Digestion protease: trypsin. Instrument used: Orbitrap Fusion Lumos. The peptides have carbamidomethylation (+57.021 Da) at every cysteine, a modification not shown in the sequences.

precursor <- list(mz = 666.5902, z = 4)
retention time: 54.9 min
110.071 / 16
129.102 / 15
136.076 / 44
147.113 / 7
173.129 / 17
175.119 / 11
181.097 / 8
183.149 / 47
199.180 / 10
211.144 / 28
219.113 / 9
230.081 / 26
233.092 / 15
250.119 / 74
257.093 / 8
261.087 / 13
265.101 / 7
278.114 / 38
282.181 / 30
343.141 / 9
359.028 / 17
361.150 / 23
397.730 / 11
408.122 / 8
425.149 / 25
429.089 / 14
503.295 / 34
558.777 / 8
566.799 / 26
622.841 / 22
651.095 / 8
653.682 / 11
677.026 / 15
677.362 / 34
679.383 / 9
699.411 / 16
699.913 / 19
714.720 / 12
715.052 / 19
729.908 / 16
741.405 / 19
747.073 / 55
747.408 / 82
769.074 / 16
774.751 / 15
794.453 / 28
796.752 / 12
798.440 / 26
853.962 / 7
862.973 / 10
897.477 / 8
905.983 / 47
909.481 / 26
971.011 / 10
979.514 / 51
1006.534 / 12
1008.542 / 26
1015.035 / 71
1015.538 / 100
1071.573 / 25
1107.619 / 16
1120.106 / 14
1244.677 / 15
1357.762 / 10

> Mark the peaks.
| m/z | ion |
|---|---|
| 1015.538 | y18^2+ M+1 |
| 747.408 | y20^3+ M+1 |
| 250.119 | a2 |
| 1015.035 | y18^2+ |
| 747.073 | y20^3+ |
| 979.514 | y17^2+ |
| 183.149 | int PL-CO |
| 905.983 | y16^2+ |
| 136.076 | imm. Y |
| 278.114 | b2 |
| 677.362 | y18^3+ M+1 |
| 503.295 | y5 |
| 282.181 | int PLA |
| 211.144 | int PL |
| 794.453 | y7 |
| 909.481 | y8 |
| 798.440 | y14^2+ |
| 1008.542 | y9 |
| 1071.573 | y19^2+ |
| 425.149 | b3 |
| 361.150 | b3-CH4SO |
| 622.841 | y11^2+ |
| 715.052 | y19^3+ M+1 |
| 1107.619 | y10 |
| 110.071 | imm. H |
| 729.908 | y13^2+ |
| 1244.677 | y11 |
| 677.026 | y18^3+ |
| 1120.106 | y20^2+ |
| 261.087 | b2-NH3 |
| 714.720 | y19^3+ |
| 397.730 | y7^2+ |
| 175.119 | y1 |
| 971.011 | y17-NH3^2+ |
| 1357.762 | y12 |
| 219.113 | int AF |
| 679.383 | y12^2+ |
| 897.477 | y16-NH3^2+ |
| 408.122 | b3-NH3 |

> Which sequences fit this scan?
NYM(+15.99)PLAFSQHTIHVVDKYGLGTR
Confidence: 0.99